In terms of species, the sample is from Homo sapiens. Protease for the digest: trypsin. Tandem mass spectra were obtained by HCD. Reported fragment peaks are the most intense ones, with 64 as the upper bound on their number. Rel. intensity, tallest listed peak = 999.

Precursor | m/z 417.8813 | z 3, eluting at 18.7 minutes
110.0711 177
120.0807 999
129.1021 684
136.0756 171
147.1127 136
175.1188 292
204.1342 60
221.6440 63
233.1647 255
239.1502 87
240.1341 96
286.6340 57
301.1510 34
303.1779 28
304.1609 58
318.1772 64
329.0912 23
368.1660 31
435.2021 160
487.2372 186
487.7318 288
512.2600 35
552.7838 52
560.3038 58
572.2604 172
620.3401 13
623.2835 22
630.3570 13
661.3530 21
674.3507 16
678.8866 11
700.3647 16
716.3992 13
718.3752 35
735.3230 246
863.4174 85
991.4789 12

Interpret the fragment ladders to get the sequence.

For the precursor at m/z 417.8813 in charge state 3+, the neutral mass is 1250.622 Da.

y-ion series, C-terminus onward, starting at 19.018 (water plus a proton):
y1 175.1188: +156.1010 = R
y2 304.1609: +129.0421 = E
y3 435.2021: +131.0412 = M
y4 572.2604: +137.0583 = H
y5 735.3230: +163.0626 = Y
y6 863.4174: +128.0944 = K
y7 991.4789: +128.0615 = Q
Gap between the last y ion and the whole peptide (MH+): 260.15 = tentatively F + L/I, order unknown

Putting the steps together: <260.15>QKYHMER. This is not a full sequence.

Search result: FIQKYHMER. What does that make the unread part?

Gap 260.15 -> FI (260.152)
Peptide mass: 1250.623 Da (calculated).

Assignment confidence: 99%
Ion assignments: immonium H at 110.0711; immonium F at 120.0807; immonium Y at 136.0756; y1 at 175.1188; a2 at 233.1647; y4^2+ at 286.6340; y2 at 304.1609; y5^2+ at 368.1660; y3 at 435.2021; y7-H2O^2+ at 487.2372; y7-NH3^2+ at 487.7318; y8^2+ at 552.7838; y4 at 572.2604; y5 at 735.3230; y6 at 863.4174; y7 at 991.4789